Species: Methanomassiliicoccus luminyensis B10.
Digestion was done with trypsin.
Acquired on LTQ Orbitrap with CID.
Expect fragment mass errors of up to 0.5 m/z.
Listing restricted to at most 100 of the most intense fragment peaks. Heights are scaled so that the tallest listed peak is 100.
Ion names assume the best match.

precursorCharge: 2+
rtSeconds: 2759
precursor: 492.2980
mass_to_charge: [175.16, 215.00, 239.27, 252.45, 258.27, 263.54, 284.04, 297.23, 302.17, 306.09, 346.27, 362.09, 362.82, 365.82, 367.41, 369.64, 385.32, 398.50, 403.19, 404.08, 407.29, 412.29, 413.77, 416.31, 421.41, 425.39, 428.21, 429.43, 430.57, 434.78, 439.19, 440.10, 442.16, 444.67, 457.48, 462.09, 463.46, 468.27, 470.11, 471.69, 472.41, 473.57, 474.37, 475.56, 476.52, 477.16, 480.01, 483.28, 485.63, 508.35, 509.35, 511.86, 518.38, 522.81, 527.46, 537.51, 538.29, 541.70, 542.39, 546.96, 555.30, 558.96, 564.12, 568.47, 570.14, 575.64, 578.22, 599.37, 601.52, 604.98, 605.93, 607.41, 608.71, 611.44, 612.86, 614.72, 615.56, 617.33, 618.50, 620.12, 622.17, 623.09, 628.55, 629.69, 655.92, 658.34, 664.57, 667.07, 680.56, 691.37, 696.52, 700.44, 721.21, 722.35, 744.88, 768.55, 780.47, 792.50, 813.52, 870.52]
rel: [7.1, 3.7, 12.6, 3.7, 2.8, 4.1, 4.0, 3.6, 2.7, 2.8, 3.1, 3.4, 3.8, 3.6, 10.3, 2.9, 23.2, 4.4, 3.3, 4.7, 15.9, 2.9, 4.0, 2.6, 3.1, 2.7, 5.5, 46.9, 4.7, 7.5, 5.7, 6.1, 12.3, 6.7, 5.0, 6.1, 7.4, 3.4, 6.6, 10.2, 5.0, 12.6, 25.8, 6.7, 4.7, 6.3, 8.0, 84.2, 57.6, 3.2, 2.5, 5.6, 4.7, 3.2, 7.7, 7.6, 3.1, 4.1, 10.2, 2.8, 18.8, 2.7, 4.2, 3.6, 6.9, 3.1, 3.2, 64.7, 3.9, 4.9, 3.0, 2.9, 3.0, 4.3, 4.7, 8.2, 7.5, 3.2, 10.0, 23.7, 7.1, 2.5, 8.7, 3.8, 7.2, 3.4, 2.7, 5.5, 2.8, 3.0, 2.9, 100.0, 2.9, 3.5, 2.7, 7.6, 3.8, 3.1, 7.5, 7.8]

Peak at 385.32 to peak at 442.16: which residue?
Taking the difference yields 56.84, in agreement with glycine (G), residue mass 57.02.

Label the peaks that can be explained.
367.41 -> b4-H2O; 385.32 -> b4; 407.29 -> y9^2+; 412.29 -> y5-NH3; 429.43 -> y5; 430.57 -> y5 13C; 442.16 -> b5; 483.28 -> precursor-H2O^2+; 542.39 -> y6; 555.30 -> b6; 599.37 -> y7; 700.44 -> y8; 780.47 -> b9; 813.52 -> y9; 870.52 -> y10

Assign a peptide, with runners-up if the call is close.
IGITGLPGAGK - very high, 99%

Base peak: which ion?
m/z 700.44 is assigned as y8, that is, the last 8 residues (TGLPGAGK), charge 1+.